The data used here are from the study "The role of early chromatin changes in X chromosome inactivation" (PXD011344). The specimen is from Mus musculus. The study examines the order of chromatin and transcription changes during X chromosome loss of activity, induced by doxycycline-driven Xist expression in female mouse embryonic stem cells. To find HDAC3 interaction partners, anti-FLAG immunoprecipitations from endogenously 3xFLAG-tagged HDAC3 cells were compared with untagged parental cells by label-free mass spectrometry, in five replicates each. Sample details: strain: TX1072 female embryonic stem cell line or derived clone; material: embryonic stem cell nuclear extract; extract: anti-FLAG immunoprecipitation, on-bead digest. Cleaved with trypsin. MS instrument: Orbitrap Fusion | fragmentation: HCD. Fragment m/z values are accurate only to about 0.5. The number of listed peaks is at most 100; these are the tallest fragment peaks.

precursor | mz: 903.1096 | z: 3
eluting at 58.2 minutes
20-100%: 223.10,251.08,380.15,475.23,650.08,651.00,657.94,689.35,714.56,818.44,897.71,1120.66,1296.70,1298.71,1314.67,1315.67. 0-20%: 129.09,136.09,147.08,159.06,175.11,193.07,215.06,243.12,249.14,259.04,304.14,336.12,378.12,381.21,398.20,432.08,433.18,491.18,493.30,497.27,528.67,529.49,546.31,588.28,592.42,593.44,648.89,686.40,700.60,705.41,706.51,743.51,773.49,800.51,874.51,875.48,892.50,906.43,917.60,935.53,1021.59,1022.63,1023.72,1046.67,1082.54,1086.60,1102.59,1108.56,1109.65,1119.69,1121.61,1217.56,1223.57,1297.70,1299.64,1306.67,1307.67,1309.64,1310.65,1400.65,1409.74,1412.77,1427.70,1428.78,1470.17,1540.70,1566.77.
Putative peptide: EELKRDLGDQDVSNSFTQVLEER (prob. 99%)
Modifications: none | Calculated monoisotopic mass: 2706.3097 Da | Precursor error: -1.0 ppm | Share of listed intensity explained: 17% | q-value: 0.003 | Source protein: NEDD4-binding protein 3 (N4bp3, Q8C7U1) | Neutral mass: 2706.307 Da | Residues whose order the peaks leave open: L3-K4, R5-V12, Q18-V19
Ion assignments:
175.11 → y1
304.14 → y2
433.18 → y3
546.31 → y4
773.49 → y6
874.51 → y7
1021.59 → y8
1108.56 → y9
1309.64 → y11
259.04 → b2
251.08 → b4++
743.51 → b13++
800.51 → b14++
917.60 → b16++
1022.63 → y8 isotope
1310.65 → y11 isotope